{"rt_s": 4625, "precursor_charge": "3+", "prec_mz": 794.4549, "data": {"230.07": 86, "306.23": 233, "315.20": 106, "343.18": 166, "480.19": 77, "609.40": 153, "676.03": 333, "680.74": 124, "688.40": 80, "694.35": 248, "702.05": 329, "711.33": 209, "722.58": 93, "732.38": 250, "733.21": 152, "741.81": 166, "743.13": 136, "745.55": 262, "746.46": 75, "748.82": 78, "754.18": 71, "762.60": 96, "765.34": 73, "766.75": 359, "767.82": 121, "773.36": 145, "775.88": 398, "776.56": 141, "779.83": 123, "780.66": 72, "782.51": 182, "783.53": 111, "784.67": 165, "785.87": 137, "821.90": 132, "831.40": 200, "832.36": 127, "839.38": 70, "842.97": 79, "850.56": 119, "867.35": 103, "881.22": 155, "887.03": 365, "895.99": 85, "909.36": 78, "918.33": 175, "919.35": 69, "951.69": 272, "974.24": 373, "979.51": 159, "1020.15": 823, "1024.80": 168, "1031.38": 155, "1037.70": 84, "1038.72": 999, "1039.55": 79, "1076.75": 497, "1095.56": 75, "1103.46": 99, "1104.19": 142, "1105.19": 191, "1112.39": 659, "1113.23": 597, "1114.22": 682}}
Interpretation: (tmt)-LHELQE(me)K(tmt)LSPLGEEMR
Assignment confidence: fairly confident
Modified residues: a TMT 6/10/11-plex tag on the N-terminus, methylation on E6 and a TMT 6/10/11-plex tag on K7
Elemental formula: C99[13C]8H179N25[15N]2O31S
Calculated monoisotopic mass: 2380.3190 Da
Matched intensity: 47%
Bonds covered: 13 of 15
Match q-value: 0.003
Protein: Apolipoprotein A-I (APOA1, P02647)
Observed mass: 2380.343 Da
Peaks accounted for: y2 = 306.23; a1 = 315.20; b1 = 343.18; b2 = 480.19; b3 = 609.40; b7(2+) = 676.03; b4 = 722.58; b8(2+) = 732.38; y11(2+) = 766.75; b9(2+) = 775.88; y7 = 831.40; y7 isotope = 832.36; b5 = 850.56; b11(2+) = 881.22; y13(2+) = 887.03; b12(2+) = 909.36; y8 = 918.33; y8 isotope = 919.35; y14(2+) = 951.69; b13(2+) = 974.24; y15(2+) = 1020.15; y9 = 1031.38; b14(2+) = 1038.72; b15(2+) = 1104.19

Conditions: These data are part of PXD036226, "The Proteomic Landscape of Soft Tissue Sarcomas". Sample organism: Homo sapiens. Sample conditions: material: formalin-fixed paraffin-embedded tumour tissue; clinical group: soft tissue sarcoma; mixed: 10 sarcoma patient samples plus pooled reference; fraction: high-pH fraction 05. Protein digestion was performed with trypsin. Instrument: Orbitrap Fusion Lumos; fragmentation: CID. Fragment tolerance: 0.5 m/z.